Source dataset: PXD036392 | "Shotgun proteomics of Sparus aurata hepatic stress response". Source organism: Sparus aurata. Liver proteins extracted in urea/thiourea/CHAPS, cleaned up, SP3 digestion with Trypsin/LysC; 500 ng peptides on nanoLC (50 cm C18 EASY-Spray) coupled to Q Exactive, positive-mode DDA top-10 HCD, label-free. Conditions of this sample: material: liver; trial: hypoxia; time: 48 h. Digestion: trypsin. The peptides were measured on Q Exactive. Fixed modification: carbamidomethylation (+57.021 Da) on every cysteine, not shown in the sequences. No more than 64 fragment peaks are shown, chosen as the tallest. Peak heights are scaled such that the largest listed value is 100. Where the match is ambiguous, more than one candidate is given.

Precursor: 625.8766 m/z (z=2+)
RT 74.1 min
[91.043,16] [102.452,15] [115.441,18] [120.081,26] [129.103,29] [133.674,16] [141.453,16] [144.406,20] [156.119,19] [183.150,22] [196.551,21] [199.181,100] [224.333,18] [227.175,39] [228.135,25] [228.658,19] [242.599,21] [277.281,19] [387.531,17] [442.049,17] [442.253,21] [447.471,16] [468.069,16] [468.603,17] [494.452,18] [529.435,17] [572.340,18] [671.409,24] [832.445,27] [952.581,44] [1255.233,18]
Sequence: AGVAPLAVAVTGPK
Probability: 0.90
Modifications: none
Calculated monoisotopic mass: 1249.7394 Da
Share of listed intensity explained: 19%
Bonds covered: 4 of 13
Species: Sparus aurata
Order not fixed by the main ion series: A1-V3, P5-A7, A9-K14
Assigned peaks:
ion	m/z
y10	952.581
y1-H2O	129.103
b3	228.135
y7	671.409
y6	572.340